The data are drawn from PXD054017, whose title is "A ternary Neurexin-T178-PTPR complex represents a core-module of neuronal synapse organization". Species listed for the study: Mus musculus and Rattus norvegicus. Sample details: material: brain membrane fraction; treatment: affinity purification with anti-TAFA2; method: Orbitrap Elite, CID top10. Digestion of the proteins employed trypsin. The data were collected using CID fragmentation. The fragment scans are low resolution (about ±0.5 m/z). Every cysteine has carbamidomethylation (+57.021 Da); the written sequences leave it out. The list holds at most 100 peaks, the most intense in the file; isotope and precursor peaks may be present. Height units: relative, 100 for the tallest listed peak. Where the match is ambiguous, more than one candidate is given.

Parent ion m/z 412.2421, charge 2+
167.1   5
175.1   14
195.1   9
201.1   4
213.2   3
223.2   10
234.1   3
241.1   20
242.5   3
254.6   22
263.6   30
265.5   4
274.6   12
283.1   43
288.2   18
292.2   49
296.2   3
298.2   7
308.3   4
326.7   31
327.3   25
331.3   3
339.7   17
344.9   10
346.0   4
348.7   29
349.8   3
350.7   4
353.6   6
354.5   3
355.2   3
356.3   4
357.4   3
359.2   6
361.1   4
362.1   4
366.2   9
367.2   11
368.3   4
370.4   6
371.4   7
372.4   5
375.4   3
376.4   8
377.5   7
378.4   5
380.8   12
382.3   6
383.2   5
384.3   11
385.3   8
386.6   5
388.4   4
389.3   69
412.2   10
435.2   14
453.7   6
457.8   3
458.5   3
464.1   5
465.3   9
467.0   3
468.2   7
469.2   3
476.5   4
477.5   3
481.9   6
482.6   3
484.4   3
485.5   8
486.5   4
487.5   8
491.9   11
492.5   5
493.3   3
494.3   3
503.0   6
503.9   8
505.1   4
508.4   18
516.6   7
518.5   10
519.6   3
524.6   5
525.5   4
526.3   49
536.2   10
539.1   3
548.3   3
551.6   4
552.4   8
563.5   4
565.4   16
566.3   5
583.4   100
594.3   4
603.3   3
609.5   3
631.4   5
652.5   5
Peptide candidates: {"[Formyl]-VLGHTLR": "probable"}
Mods: formylation on the N-terminus; Error: -1.9 ppm; Backbone bonds with an ion: 6 of 6; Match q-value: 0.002; Stretches of unproven order: none
Identified fragments: 583.4 -> y5; 389.3 -> y3; 292.2 -> y5^2; 526.3 -> y4; 263.6 -> y4^2; 348.7 -> y6^2; 241.1 -> b2; 288.2 -> y2; 175.1 -> y1; 435.2 -> b4; 536.2 -> b5; 223.2 -> b2-H2O; 298.2 -> b3; 631.4 -> b6-H2O